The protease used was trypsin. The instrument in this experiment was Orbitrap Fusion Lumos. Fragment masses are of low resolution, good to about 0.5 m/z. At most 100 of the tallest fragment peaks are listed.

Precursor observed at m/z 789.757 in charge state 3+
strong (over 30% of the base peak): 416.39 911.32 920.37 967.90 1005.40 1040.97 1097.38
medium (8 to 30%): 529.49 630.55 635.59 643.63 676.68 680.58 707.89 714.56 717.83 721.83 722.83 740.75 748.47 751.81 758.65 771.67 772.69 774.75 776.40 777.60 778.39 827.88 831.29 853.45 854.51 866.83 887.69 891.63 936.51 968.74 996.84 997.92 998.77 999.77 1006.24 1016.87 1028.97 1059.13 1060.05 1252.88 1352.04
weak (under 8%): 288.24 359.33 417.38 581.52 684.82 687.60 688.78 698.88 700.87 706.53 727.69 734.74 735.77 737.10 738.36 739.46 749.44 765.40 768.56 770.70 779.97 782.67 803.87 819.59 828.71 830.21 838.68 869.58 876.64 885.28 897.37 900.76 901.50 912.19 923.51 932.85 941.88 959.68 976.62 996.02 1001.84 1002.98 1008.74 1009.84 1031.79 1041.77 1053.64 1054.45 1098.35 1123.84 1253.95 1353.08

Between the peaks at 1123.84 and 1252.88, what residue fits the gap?
Gap of 129.04 observed, consistent with residue mass 129.04 for glutamate (E).

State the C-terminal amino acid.
R = arginine.

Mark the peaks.
* 359.33 = y3 +ALR
* 416.39 = y4 +G
* 529.49 = y5 +L
* 630.55 = y6 +T
* 758.65 = y7 +Q
* 887.69 = y8 +E
* 737.10 = y13^2
* 581.52 = b5
* 1008.74 = b9
* 1123.84 = b10 +D
* 1252.88 = b11 +E
* 1352.04 = b12 +V
* 676.68 = b12^2
* 920.37 = b16^2
* 1005.40 = b18^2 +LG
* 1040.97 = b19^2 +A
* 1097.38 = b20^2 +L
* 777.60 = b7-17
* 911.32 = b16-18^2
* 967.90 = b17-18^2
* 680.58 = b6 or y12^2
* 417.38 = y4+i
* 1253.95 = b11+i
* 1353.08 = b12+i

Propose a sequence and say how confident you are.
APWLLVNTLDEVEEQTLGALR
Estimated confidence: very strong

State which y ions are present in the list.
y3, y4, y5, y6, y7, y8 and y13.

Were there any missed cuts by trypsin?
No missed cleavages.

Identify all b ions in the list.
b5, b9, b10, b11, b12, b16, b18, b19 and b20.

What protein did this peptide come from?
Uncharacterized protein (SELMODRAFT_94502, D8RI49), residues 72 to 92.